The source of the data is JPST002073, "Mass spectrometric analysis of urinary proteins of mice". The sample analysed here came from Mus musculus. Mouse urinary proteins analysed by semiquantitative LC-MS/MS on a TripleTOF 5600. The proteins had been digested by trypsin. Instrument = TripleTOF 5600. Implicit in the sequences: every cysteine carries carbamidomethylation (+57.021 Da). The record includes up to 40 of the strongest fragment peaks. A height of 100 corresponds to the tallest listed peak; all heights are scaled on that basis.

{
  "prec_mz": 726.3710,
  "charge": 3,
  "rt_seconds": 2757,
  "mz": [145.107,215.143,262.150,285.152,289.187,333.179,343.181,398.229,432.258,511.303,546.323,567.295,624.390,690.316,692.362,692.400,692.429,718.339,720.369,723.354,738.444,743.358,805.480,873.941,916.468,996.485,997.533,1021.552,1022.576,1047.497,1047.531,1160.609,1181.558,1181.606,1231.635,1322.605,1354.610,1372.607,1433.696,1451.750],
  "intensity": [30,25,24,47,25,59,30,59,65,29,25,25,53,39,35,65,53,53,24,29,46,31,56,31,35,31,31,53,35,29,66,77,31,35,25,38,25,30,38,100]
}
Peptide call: FHIIINEECSEIFLVADK
Certainty: 90%
Other candidates: nothing close
Calculated mass: 2176.0874 Da
Error: +1.7 ppm
Intensity explained: 31%
Order taken from the database: F1-I4, S10-E11, F13-V15, A16-K18
Explained peaks:
  333.179 y3
  511.303 b4
  624.390 b5
  692.400 y6
  720.369 prec-18^3+
  738.444 b6
  743.358 b12^2+
  805.480 y7
  1021.552 y9
  1181.606 y10
  1354.610 b11-18
  1372.607 b11